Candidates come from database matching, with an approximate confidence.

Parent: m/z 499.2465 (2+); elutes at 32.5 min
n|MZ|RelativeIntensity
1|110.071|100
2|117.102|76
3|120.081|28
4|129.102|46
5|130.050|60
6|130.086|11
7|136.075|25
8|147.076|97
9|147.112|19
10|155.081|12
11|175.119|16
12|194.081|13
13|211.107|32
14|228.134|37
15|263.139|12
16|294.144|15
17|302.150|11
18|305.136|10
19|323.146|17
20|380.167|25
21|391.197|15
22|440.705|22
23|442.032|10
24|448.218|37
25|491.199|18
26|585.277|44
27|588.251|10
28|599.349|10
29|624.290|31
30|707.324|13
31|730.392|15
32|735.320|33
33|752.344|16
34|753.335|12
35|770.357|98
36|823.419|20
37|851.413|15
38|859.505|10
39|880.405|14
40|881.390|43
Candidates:
1. VQGQHGPFQ	99%
Modified residues: none | Molecular formula: C44H64N14O13 | Calculated mass: 996.4777 Da | Mass error: +0.7 ppm | Intensity explained: 63% | Bonds covered: 6 of 8 | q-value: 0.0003 | Measured neutral mass: 996.478 Da | Cleavage: one end was not made by the enzyme | Order taken from the database: V1-Q2, G3-Q4
Peak assignments:
| m/z | ion |
|---|---|
| 110.071 | imm. H |
| 770.357 | y7 |
| 147.076 | y1 |
| 130.050 | y1-NH3 |
| 585.277 | y5 |
| 881.390 | y8-NH3 |
| 228.134 | b2 |
| 448.218 | y4 |
| 211.107 | b2-NH3 |
| 120.081 | imm. F |
| 380.167 | GQHG internal |
| 823.419 | a8 |
| 323.146 | GQH internal |
| 851.413 | b8 |
| 391.197 | y3 |
| 294.144 | y2 |
| 155.081 | GP internal |
| 753.335 | y7-NH3 |
| 302.150 | GPF internal |

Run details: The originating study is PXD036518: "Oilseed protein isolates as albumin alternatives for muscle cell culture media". Conditions of this sample: organism: Brassica napus; material: rapeseed protein isolate; extract: alkaline extraction, acid precipitation, soluble at pH 7.2, ultrafiltration 3 kDa. Digestion of the proteins employed trypsin. Recorded with HCD fragmentation (instrument: Orbitrap Exploris 480).